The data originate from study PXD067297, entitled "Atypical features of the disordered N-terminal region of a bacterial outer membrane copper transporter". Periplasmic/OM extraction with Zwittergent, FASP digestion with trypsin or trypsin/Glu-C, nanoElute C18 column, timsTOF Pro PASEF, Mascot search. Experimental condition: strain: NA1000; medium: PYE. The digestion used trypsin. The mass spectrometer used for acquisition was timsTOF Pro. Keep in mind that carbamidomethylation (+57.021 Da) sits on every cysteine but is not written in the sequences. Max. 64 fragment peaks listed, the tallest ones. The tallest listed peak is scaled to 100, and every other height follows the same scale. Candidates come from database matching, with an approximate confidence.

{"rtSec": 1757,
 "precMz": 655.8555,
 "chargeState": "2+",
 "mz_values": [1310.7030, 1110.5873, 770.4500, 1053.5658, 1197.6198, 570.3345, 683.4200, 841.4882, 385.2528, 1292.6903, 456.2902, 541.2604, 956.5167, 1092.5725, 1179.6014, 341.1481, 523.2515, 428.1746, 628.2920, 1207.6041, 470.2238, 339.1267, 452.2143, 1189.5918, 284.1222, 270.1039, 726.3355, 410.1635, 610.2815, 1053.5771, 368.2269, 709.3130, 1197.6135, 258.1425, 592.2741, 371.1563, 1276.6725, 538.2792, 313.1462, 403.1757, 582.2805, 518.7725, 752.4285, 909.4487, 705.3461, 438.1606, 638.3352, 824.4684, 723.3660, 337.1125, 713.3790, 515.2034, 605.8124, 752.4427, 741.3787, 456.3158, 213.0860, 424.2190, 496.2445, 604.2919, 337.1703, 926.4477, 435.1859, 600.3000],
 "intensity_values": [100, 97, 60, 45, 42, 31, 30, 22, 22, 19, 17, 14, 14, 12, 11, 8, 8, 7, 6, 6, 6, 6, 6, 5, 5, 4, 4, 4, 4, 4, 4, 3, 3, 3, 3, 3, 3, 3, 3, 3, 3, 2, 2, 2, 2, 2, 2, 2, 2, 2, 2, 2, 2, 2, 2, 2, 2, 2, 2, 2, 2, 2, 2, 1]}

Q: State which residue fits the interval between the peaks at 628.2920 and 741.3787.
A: The gap amounts to 113.0867; the matching residue is leucine or isoleucine (L/I) at residue mass 113.0841.

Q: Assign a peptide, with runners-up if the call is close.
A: LSGPDASLNAPLR (confidence 99%)

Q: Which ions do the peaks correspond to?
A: y(3) (385.25) | y(4) (456.29) | y(5) (570.33) | y(6) (683.42) | y(7) (770.45) | y(8) (841.49) | y(9) (956.52) | y(10) (1053.57) | y(11) (1110.59) | y(12) (1197.62) | b(3) (258.14) | b(5) (470.22) | b(6) (541.26) | b(7) (628.29) | b(8) (741.38) | b(10) (926.45) | y(3)-NH3 (368.23) | y(7)-H2O (752.44) | y(8)-NH3 (824.47) | y(10)-NH3^2 (518.77) | y(11)-H2O (1092.57) | y(12)-H2O (1179.60) | b(5)-H2O (452.21) | b(6)-H2O (523.25) | b(7)-H2O (610.28) | b(8)-H2O (723.37) | a(7) (600.30) | a(8) (713.38) | parent (1310.70) | int. PD (213.09) | int. PDA (284.12) | int. PDAS (371.16)

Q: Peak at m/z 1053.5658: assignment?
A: m/z 1053.5658 = y(10); the last 10 residues (PDASLNAPLR), charge 1+.

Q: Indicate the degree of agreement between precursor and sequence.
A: Theoretical m/z 655.8568; mass error -2.0 ppm.

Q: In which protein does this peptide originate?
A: RNA polymerase sigma factor RpoH (rpoH, B8H3C3), residues 179 to 191.